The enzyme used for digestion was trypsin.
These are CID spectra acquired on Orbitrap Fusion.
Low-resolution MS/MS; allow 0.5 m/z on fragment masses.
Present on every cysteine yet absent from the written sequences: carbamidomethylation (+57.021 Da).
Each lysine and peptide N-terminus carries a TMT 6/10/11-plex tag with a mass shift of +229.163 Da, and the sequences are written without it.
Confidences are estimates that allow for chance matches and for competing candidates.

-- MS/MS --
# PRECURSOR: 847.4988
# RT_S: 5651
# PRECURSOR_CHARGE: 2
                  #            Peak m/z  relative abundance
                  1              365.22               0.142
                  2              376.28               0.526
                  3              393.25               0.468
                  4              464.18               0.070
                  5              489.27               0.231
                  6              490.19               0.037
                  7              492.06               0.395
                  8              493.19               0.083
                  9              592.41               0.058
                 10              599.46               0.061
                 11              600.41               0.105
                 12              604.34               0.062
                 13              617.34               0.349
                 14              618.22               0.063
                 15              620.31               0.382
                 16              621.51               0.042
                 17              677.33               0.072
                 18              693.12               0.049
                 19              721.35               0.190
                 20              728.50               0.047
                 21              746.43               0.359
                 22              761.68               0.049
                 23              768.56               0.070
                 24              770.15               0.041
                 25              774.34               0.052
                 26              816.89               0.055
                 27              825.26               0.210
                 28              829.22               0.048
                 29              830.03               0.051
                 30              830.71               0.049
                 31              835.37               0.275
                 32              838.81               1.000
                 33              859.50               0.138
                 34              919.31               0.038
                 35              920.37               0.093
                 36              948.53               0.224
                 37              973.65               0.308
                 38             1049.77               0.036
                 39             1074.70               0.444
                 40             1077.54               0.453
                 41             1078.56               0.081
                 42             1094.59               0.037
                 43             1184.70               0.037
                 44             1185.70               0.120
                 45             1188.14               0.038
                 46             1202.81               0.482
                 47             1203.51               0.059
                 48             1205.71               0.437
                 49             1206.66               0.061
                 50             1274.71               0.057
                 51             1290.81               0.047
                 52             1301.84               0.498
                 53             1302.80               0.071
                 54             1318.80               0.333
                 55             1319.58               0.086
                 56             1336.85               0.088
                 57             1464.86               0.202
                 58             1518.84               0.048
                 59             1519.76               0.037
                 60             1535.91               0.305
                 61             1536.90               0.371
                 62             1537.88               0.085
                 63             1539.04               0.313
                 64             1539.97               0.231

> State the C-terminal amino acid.
Lysine (K).

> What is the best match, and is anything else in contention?
YVQTNLEQIK
Confidence in the match: 99%

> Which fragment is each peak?
y1 at 376.28 | y2 at 489.27 | y3 at 617.34 | y4 at 746.43 | y5 at 859.50 | y6 at 973.65 | y7 at 1074.70 | y8 at 1202.81 | y9 at 1301.84 | b1 at 393.25 | b2 at 492.06 | b3 at 620.31 | b4 at 721.35 | b5 at 835.37 | b6 at 948.53 | b7 at 1077.54 | b8 at 1205.71 | b9 at 1318.80 | y3-H2O at 599.46 | y3-NH3 at 600.41 | y4-H2O at 728.50 | y8-H2O at 1184.70 | y8-NH3 at 1185.70 | a1 at 365.22 | a2 at 464.18 | a3 at 592.41 | a9 at 1290.81 | prec-H2O^2 at 838.81 | y2 iso1 at 490.19 | b2 iso1 at 493.19 | y3 iso1 at 618.22 | b3 iso1 at 621.51 | b7 iso1 at 1078.56 | b8 iso1 at 1206.66 | y9 iso1 at 1302.80

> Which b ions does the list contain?
b1, b2, b3, b4, b5, b6, b7, b8 and b9.

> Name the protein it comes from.
Response regulator (PAPYR_5557, A0ABQ8UH70), residues 2716 to 2725.

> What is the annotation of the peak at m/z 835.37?
The ion at m/z 835.37 is b5, corresponding to the first 5 residues (YVQTN), charge 1+.